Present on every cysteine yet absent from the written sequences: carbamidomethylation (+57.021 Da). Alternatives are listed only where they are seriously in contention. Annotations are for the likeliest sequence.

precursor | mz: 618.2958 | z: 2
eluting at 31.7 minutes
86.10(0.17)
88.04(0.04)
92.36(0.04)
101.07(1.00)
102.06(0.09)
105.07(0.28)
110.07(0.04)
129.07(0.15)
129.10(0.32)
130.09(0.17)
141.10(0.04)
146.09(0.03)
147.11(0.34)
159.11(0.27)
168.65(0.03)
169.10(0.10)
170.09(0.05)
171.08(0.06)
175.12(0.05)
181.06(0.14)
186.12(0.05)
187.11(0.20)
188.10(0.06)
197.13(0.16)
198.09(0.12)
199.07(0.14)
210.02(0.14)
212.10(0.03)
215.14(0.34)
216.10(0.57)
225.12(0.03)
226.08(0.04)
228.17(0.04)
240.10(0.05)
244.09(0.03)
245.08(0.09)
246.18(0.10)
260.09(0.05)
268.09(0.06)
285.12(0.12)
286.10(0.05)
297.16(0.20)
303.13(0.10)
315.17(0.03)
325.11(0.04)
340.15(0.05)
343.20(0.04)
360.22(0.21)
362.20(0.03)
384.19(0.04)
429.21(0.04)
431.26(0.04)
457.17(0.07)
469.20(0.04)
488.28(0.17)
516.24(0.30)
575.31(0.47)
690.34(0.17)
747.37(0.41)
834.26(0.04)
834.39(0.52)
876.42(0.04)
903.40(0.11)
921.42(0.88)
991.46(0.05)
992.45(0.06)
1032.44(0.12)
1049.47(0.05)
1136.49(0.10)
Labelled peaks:
| m/z | ion |
|---|---|
| 147.11 | y(1) +K |
| 246.18 | y(2) +V |
| 360.22 | y(3) +N |
| 431.26 | y(4) +A |
| 488.28 | y(5) +G |
| 575.31 | y(6) +S |
| 690.34 | y(7) +D |
| 747.37 | y(8) +G |
| 834.39 | y(9) +S |
| 921.42 | y(10) +S |
| 1049.47 | y(11) +Q |
| 187.11 | b(2) +VS |
| 315.17 | b(3) +Q |
| 129.10 | y(1)-18 |
| 130.09 | y(1)-17 |
| 228.17 | y(2)-18 |
| 343.20 | y(3)-17 |
| 516.24 | y(11)-18^2 |
| 169.10 | b(2)-18 |
| 297.16 | b(3)-18 |
| 384.19 | b(4)-18 |
| 159.11 | a(2) |
| 129.07 | int GA |
| 188.10 | int SQ-28 |
| 198.09 | int SQ-18 |
| 216.10 | int SQ |
| 260.09 | int SGD |
| 285.12 | int SQS-18 |
| 303.13 | int SQS |
| 88.04 | immonium D |
| 101.07 | immonium Q |
Peptide: VSQSSGDSGANVK - very high, 99%
PTMs: none
Elemental formula: C48H82N16O22
Calculated monoisotopic mass: 1234.5790 Da
Share of listed intensity explained: 71%
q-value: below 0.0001
Order taken from the database: V1-S2

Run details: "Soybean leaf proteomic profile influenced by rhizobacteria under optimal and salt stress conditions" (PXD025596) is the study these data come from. Material from Glycine max was analysed. Digestion of the proteins employed trypsin. MS used: Q Exactive HF.